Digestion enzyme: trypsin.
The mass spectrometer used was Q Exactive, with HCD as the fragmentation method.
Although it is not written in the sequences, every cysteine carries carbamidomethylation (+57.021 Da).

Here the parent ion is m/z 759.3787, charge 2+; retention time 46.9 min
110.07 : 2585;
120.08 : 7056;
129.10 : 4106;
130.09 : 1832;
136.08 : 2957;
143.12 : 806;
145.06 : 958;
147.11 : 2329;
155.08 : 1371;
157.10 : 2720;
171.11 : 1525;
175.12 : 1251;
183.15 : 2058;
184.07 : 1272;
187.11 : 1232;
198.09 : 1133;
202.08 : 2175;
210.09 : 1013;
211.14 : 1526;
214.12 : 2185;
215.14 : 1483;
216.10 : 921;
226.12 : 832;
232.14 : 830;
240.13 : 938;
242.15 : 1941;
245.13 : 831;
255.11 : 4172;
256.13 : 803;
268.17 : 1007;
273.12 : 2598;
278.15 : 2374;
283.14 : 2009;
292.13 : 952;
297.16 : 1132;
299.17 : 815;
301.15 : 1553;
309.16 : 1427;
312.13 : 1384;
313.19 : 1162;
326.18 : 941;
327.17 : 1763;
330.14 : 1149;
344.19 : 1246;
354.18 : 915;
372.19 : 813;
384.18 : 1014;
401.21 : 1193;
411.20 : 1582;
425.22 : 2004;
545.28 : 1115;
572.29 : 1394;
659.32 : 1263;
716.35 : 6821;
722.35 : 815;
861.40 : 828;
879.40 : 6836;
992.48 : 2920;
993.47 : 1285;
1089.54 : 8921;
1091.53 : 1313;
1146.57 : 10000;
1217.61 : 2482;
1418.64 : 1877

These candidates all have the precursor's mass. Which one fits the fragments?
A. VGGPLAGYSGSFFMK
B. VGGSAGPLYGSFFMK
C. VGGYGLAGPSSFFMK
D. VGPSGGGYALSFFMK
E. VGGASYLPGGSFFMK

B, namely VGGSAGPLYGSFFMK. Matches (b and y ions) = 8 for A, 16 for B, 7 for C, 6 for D and 10 for E.

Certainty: very strong
Interpreted peaks: 120.08 -> imm F | 129.10 -> a2 | 130.09 -> y1-NH3 | 136.08 -> imm Y | 145.06 -> int(GS) | 147.11 -> y1 | 155.08 -> int(GP) | 157.10 -> b2 | 183.15 -> int(PL-CO) | 184.07 -> int(GGS-H2O) | 198.09 -> int(GSA-H2O) | 202.08 -> int(GGS) | 211.14 -> int(PL) | 214.12 -> b3 | 216.10 -> int(GSA) | 226.12 -> int(AGP) | 268.17 -> int(GPL) | 273.12 -> int(GGSA) | 278.15 -> y2 | 283.14 -> b4-H2O | 292.13 -> int(GSF) | 301.15 -> b4 | 344.19 -> a5 | 354.18 -> b5-H2O | 372.19 -> b5 | 411.20 -> b6-H2O | 425.22 -> y3 | 545.28 -> y9^2 | 572.29 -> y4 | 659.32 -> y5 | 716.35 -> y6 | 861.40 -> y7-H2O | 879.40 -> y7 | 992.48 -> y8 | 1089.54 -> y9 | 1146.57 -> y10 | 1217.61 -> y11